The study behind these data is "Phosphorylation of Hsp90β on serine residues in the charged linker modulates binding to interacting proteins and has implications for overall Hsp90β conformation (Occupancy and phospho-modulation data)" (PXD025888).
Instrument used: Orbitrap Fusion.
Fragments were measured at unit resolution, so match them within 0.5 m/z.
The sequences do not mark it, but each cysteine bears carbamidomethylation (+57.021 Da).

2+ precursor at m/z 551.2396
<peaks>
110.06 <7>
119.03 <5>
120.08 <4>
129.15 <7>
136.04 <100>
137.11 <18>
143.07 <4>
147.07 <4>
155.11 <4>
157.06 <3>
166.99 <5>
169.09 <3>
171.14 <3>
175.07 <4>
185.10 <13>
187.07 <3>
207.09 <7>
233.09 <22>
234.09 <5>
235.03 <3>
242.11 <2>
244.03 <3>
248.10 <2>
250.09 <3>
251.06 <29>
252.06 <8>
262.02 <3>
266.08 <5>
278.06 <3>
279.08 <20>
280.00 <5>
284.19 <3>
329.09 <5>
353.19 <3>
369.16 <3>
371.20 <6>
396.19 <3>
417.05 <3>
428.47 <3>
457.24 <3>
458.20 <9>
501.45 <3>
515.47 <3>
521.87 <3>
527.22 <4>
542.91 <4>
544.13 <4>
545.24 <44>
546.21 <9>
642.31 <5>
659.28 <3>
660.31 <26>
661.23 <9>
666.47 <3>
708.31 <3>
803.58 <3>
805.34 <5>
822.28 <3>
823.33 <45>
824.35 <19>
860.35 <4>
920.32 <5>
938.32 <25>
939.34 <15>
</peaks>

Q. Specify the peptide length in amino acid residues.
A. Number of residues: 9.

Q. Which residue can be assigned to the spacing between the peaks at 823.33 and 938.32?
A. Gap: 114.99 | Match: aspartate (D) | Residue mass: 115.03

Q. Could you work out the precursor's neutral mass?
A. Evaluating 2 × (m/z − 1.00728) gives 1100.465 Da.

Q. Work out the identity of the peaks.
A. 185.10: y1 | 251.06: a2 | 279.08: b2 | 284.19: y2 | 353.19: y3-H2O | 371.20: y3 | 458.20: y4 | 527.22: y5-H2O | 545.24: y5 | 546.21: y5 iso1 | 642.31: y6-H2O | 660.31: y6 | 661.23: y6 iso1 | 805.34: y7-H2O | 823.33: y7 | 824.35: y7 iso1 | 920.32: y8-H2O | 938.32: y8 | 939.34: y8 iso1

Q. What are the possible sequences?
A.
1. YDYDSSSVR[+10.0083], 0.99

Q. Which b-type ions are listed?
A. b2.

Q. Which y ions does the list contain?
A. y1, y2, y3, y4, y5, y6, y7 and y8.

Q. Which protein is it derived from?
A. Protein Niban 2 (NIBAN2, Q96TA1), residues 480 to 488.

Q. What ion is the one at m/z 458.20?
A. mz=458.20; ion=y4; description=the last 4 residues (SSVR), charge 1+